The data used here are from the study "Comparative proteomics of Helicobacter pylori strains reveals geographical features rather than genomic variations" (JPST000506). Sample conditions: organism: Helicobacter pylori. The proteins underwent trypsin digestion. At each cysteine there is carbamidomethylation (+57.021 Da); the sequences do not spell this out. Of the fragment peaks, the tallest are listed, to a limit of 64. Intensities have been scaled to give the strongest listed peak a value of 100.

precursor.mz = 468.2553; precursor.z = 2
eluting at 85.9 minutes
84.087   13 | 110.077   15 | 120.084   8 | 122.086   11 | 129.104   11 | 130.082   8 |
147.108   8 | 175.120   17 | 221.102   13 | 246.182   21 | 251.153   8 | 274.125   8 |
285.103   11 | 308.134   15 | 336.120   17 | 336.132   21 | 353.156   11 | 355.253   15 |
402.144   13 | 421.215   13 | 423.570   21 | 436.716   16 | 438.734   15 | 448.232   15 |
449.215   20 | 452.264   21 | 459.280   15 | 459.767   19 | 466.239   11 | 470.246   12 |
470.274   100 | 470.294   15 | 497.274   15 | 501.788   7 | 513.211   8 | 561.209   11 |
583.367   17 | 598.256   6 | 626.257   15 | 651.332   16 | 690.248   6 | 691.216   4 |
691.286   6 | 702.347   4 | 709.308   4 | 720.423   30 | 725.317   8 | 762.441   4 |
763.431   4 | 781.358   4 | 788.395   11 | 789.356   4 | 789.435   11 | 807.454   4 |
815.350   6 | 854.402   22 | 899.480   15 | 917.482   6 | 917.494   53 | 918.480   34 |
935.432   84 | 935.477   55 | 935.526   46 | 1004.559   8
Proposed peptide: QSHLPTPR, 99%
Elemental formula: C40H66N14O12 | Calculated mass: 934.4985 Da | Backbone bonds with an ion: 5 of 7 | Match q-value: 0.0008 | Taxon: Helicobacter pylori | Precursor neutral mass: 934.496 Da | Residues the ladder does not order: P5-P7
Fragment matches: 175.12: y1, 336.13: b3-NH3, 353.16: b3, 448.23: b4-H2O, 449.22: b4-NH3, 452.26: y4-H2O, 466.24: b4, 470.27: y4, 583.37: y5, 720.42: y6, 789.44: y7-H2O, 807.45: y7